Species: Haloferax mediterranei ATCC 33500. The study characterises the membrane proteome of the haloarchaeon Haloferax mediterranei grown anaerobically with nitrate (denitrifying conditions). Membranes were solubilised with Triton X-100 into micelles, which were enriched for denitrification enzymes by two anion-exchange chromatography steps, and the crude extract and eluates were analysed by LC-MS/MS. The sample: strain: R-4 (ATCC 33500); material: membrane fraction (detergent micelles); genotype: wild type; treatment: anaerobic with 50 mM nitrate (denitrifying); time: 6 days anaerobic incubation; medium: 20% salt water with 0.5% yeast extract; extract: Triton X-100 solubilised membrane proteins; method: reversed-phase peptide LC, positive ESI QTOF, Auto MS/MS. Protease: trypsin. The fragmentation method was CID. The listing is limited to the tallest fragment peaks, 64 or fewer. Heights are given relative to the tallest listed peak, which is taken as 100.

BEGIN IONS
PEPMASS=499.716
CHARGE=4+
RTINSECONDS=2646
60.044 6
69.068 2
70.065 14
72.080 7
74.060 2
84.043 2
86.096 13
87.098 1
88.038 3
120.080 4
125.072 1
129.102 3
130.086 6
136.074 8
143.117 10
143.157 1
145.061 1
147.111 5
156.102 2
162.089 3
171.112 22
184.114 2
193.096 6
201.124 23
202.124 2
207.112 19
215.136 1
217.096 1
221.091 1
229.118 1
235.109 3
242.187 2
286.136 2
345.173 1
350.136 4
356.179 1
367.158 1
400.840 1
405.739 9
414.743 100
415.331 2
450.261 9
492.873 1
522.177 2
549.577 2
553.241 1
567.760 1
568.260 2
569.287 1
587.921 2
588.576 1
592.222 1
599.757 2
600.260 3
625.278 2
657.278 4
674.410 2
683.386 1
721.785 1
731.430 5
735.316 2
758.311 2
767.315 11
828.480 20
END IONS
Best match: SFDIGYDGEDHHIM(+15.99)SEK 0.90
Explained intensity: 29%; Backbone bonds with an ion: 7 of 16; Source protein: Uncharacterized protein (HFX_5226, I3R9Z8); Position in protein: 41-57; Taxon: Haloferax mediterranei; Measured neutral mass: 1994.835 Da
Marked peaks: 147.111 y(1); 74.060 y(1)(2+); 599.757 y(10)(2+); 657.278 y(11)(2+); 492.873 y(12)(3+); 767.315 y(13)(2+); 549.577 y(14)(3+); 587.921 y(15)(3+); 235.109 b(2); 350.136 b(3); 129.102 y(1)-18; 130.086 y(1)-17; 345.173 y(3)-18; 567.760 y(10)-64(2+); 625.278 y(11)-64(2+); 735.316 y(13)-64(2+); 758.311 y(13)-18(2+); 217.096 b(2)-18; 60.044 a(1); 207.112 a(2); 86.096 imm(L/I); 88.038 imm(D); 120.080 imm(F); 136.074 imm(Y); 600.260 y(10)(2+) iso1